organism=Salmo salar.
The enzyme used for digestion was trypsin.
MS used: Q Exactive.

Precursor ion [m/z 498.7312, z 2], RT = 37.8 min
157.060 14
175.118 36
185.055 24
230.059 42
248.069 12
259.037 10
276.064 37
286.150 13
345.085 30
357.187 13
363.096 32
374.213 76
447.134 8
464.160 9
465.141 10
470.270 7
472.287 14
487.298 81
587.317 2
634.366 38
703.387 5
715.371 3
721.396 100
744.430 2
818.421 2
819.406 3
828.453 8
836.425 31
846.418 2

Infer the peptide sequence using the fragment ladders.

From precursor m/z 498.7312 and charge 2+, the neutral mass comes to 995.448 Da.

y series read C-terminus first; origin at water plus a proton (19.018):
y1 175.118: +156.100 = R
y3 374.213: +199.095 = a gap consistent with A + Q
y4 487.298: +113.085 = L/I
y5 634.366: +147.068 = F
y6 721.396: +87.030 = S
y7 836.425: +115.029 = D
Mass difference, last y ion to MH+: 160.03 = C(+57.02)

b ions: N-terminus first, starting mass one proton (1.007):
b2 276.064: +275.057 = a gap consistent with C(+57.02) + D
b3 363.096: +87.032 = S

From these steps alone: C(+57.02)DSFL{199.095}R. L = Leu or Ile.

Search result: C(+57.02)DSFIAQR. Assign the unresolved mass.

199.095 Da is AQ, whose residues add up to 199.096.
Its calculated mass is 995.449 Da, and the precursor gives 995.448.

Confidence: 99%
Ion assignments: 721.396 is y6, 487.298 is y4, 374.213 is y3, 634.366 is y5, 276.064 is b2, 175.118 is y1, 363.096 is b3, 836.425 is y7, 345.085 is b3-18, 357.187 is y3-17, 286.150 is y2-17, 248.069 is a2, 470.270 is y4-17, 703.387 is y6-18, 818.421 is y7-18